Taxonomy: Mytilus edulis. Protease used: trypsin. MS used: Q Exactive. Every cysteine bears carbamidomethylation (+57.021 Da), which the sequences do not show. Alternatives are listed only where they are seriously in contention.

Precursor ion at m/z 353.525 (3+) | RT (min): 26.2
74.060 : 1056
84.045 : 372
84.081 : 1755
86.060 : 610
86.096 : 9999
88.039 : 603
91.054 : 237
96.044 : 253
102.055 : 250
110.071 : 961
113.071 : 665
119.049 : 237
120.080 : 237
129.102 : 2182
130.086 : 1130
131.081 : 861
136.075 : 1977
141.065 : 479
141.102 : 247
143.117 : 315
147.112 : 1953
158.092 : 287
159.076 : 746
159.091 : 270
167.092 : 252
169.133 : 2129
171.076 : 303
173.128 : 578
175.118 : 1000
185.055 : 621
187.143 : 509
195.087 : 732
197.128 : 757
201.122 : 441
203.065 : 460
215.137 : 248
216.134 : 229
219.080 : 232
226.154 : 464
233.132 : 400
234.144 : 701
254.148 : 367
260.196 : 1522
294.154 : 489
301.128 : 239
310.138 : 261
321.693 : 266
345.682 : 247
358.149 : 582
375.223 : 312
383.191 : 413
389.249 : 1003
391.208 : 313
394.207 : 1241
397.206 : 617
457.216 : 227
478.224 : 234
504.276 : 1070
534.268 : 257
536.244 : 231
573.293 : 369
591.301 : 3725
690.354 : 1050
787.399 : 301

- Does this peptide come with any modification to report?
  The answer is no.

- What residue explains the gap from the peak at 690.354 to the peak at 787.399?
  Observed 97.045, residue mass 97.053, matched to proline (P).

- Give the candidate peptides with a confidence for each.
  GTLPVGHYSK
How sure: 99%
Other candidates: nothing close

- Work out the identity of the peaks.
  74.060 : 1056 [y1²⁺]
84.045 : 372 [unknown]
84.081 : 1755 [K-NH3 immonium]
86.060 : 610 [unknown]
86.096 : 9999 [L/I immonium]
88.039 : 603 [unknown]
91.054 : 237 [unknown]
96.044 : 253 [unknown]
102.055 : 250 [unknown]
110.071 : 961 [H immonium]
113.071 : 665 [unknown]
119.049 : 237 [unknown]
120.080 : 237 [unknown]
129.102 : 2182 [y1-H2O]
130.086 : 1130 [y1-NH3]
131.081 : 861 [a2]
136.075 : 1977 [Y immonium]
141.065 : 479 [b2-H2O]
141.102 : 247 [unknown]
143.117 : 315 [unknown]
147.112 : 1953 [y1]
158.092 : 287 [unknown]
159.076 : 746 [b2]
159.091 : 270 [unknown]
167.092 : 252 [internal GH-CO]
169.133 : 2129 [internal PV-CO]
171.076 : 303 [unknown]
173.128 : 578 [unknown]
175.118 : 1000 [unknown]
185.055 : 621 [unknown]
187.143 : 509 [internal TL-CO]
195.087 : 732 [internal GH]
197.128 : 757 [internal PV]
201.122 : 441 [unknown]
203.065 : 460 [unknown]
215.137 : 248 [internal TL]
216.134 : 229 [y2-H2O]
219.080 : 232 [unknown]
226.154 : 464 [unknown]
233.132 : 400 [unknown]
234.144 : 701 [y2]
254.148 : 367 [b3-H2O]
260.196 : 1522 [unknown]
294.154 : 489 [internal VGH]
301.128 : 239 [internal HY]
310.138 : 261 [unknown]
321.693 : 266 [unknown]
345.682 : 247 [y6²⁺]
358.149 : 582 [internal GHY]
375.223 : 312 [unknown]
383.191 : 413 [unknown]
389.249 : 1003 [unknown]
391.208 : 313 [internal PVGH]
394.207 : 1241 [y7²⁺]
397.206 : 617 [y3]
457.216 : 227 [internal VGHY]
478.224 : 234 [unknown]
504.276 : 1070 [unknown]
534.268 : 257 [y4]
536.244 : 231 [unknown]
573.293 : 369 [unknown]
591.301 : 3725 [unknown]
690.354 : 1050 [y6]
787.399 : 301 [y7]

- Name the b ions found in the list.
  b2.